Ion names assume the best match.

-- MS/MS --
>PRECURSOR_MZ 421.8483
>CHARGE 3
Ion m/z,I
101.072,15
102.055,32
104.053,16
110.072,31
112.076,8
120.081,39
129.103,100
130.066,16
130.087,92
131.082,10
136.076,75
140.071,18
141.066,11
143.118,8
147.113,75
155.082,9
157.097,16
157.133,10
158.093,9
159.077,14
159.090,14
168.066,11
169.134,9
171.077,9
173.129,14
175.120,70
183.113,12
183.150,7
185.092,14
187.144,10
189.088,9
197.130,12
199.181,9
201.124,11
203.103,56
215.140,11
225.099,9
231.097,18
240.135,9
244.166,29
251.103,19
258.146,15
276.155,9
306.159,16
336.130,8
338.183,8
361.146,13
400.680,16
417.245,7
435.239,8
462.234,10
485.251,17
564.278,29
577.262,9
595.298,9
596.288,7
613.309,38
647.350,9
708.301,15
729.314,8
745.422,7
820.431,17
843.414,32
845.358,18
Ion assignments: 147.113: y1 +K, 276.155: y2 +E, 462.234: y3 +W, 577.262: y4 +D, 708.301: y5 +M, 845.358: y6 +H, 203.103: b2 +TT, 129.103: y1-H2O, 130.087: y1-NH3, 258.146: y2-H2O, 130.066: y2-NH3(2+), 185.092: b2-H2O, 102.055: E immonium, 104.053: M immonium, 110.072: H immonium, 159.090: W immonium
Suggested sequence: TTESHMDWEK [99%]
Matched intensity: 40%
Bond coverage: 7 of 9
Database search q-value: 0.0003
Source protein: Nucleolar transcription factor 1 (UBTF, P17480)
Position in protein: 48-57
Taxon: Homo sapiens
Observed mass: 1262.523 Da
Stretches of unproven order: E3-S4

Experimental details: The sample comes from Homo sapiens. The study maps chromatin-bound STAG1 (SA1) interaction partners in HCT116 cells with and without acute auxin-induced RAD21 (cohesin) degradation. SA1 immunoprecipitations from untreated, auxin-treated, control siRNA and SA1 siRNA cells, plus IgG mock pulldowns, were compared by label-free quantification in three biological replicates. Experimental condition: strain: HCT116 RAD21-mAID-mClover OsTIR1; material: chromatin-bound protein immunoprecipitate. Peptides were produced with trypsin as the protease. Spectrometer: Q Exactive. Fragment peaks have been charge-reduced to 1+ wherever their charge could be determined.